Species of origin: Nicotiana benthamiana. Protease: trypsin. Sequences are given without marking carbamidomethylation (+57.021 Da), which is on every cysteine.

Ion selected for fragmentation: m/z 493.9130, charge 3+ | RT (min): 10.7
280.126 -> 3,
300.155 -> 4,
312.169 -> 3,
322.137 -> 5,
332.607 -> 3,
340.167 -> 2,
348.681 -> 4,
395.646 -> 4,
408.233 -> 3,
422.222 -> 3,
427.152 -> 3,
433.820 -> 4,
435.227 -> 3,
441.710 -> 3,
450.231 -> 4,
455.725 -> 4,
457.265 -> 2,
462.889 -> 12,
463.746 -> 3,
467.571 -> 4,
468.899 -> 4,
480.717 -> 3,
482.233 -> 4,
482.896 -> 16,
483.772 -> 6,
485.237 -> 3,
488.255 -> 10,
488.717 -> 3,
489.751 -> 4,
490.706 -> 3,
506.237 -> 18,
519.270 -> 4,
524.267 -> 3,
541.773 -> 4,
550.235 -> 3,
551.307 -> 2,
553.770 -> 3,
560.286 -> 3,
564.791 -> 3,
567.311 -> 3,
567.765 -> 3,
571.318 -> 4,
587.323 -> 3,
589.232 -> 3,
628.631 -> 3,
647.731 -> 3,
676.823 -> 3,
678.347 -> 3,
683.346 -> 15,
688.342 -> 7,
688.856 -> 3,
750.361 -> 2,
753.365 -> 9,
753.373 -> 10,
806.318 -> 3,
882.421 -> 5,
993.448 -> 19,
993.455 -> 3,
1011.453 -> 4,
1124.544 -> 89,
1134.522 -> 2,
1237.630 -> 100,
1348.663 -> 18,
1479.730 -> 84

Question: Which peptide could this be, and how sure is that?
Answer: NQIIEEGEEYKK (99%)

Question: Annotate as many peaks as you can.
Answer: 1237.630 is y10 | 1124.544 is y9 | 1479.730 is parent | 506.237 is y8²⁺ | 1348.663 is y11-NH3 | 683.346 is y11²⁺ | 753.373 is y6 | 882.421 is y7 | 348.681 is y5²⁺ | 1011.453 is y8 | 441.710 is y7²⁺ | 678.347 is y5-H2O | 993.455 is y8-H2O | 553.770 is y9-H2O²⁺ | 567.311 is y4 | 340.167 is y5-NH3²⁺

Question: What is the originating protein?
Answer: Clathrin light chain (LOC104237268, A0A1U7XC68, Nicotiana sylvestris), residues 146 to 157 (other genes whose proteins hold it: 1).